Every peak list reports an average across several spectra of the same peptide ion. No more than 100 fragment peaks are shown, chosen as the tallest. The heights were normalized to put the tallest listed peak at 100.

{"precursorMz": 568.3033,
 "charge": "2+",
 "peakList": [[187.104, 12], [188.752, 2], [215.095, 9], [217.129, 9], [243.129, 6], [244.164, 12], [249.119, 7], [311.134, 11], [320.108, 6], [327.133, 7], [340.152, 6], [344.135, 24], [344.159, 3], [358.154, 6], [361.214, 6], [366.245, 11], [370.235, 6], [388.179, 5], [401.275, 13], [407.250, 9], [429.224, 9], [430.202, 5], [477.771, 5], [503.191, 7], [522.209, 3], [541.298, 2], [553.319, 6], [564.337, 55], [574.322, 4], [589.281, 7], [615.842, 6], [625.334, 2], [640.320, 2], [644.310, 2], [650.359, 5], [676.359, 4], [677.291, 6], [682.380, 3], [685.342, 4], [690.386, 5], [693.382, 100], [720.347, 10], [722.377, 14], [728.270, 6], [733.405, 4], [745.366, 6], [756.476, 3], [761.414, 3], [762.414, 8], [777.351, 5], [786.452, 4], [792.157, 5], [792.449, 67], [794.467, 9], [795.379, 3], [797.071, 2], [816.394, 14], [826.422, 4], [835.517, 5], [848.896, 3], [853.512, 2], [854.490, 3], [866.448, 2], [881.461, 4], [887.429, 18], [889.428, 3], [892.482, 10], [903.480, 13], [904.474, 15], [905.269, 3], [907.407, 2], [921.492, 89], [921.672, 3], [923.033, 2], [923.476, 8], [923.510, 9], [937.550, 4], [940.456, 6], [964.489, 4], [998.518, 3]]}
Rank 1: DVEVEYLLR (prob. 99%)
PTMs: none
Elemental formula: C51H82N12O17
Calculated monoisotopic mass: 1134.5921 Da
Share of listed intensity explained: 52%
Stretches of unproven order: D1-V2, L7-R9
Annotation: 693.382 is y5, 921.492 is y7, 792.449 is y6, 564.337 is y4, 344.135 is b3, 904.474 is y7-17, 903.480 is y7-18, 401.275 is y3, 187.104 is a2, 215.095 is b2, 358.154 is internal EVE, 676.359 is y5-17

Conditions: Sampled organism(s): Zea mays. The fragmentation method was CID.